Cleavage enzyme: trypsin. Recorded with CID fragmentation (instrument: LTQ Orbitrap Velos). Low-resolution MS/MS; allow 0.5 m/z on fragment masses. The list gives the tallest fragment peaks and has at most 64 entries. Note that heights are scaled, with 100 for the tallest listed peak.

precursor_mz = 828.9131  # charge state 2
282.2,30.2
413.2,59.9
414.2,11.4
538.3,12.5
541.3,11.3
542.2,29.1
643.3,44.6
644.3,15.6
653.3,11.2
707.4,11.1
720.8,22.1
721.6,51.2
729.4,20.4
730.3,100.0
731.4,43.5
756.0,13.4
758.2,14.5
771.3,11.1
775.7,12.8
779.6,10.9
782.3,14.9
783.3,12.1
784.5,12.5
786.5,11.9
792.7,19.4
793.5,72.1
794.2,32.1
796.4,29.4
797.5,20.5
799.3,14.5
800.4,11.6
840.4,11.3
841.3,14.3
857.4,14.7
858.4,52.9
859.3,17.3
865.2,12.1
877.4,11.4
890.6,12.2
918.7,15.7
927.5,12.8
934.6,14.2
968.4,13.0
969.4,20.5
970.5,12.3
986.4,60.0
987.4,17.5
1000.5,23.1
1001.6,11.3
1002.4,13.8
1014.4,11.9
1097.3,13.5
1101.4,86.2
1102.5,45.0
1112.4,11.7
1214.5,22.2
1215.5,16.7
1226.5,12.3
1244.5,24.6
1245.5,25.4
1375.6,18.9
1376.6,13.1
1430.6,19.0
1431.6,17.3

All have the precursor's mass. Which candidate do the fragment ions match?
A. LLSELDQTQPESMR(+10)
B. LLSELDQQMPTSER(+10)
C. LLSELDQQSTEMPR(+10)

Choice C (LLSELDQQSTEMPR(+10)).

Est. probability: 0.99
Assignments:
- 282.2: y(2)
- 413.2: y(3)
- 414.2: y(3) isotope
- 538.3: b(5)-H2O
- 542.2: y(4)
- 643.3: y(5)
- 644.3: y(5) isotope
- 653.3: b(6)-H2O
- 730.3: y(6)
- 731.4: y(6) isotope
- 782.3: b(7)-NH3
- 799.3: b(7)
- 841.3: y(7)-NH3
- 858.4: y(7)
- 859.3: y(7) isotope
- 927.5: b(8)
- 968.4: y(8)-H2O
- 969.4: y(8)-NH3
- 970.5: y(8)-NH3 isotope
- 986.4: y(8)
- 987.4: y(8) isotope
- 1014.4: b(9)
- 1101.4: y(9)
- 1102.5: y(9) isotope
- 1214.5: y(10)
- 1215.5: y(10) isotope
- 1226.5: b(11)-H2O
- 1244.5: b(11)
- 1375.6: b(12)
- 1376.6: b(12) isotope
- 1430.6: y(12)
- 1431.6: y(12) isotope